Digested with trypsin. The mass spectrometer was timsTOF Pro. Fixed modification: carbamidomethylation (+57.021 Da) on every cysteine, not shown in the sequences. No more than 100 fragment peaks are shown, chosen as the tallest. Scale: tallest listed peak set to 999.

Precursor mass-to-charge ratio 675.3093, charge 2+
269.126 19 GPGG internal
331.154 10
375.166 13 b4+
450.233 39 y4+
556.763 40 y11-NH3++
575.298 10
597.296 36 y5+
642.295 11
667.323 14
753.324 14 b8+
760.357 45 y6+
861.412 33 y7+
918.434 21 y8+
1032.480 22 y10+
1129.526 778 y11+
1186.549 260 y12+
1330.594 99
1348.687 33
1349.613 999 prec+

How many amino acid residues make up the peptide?
13 residues in total.

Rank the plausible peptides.
YGPGGGTYFSTSR, high, 99%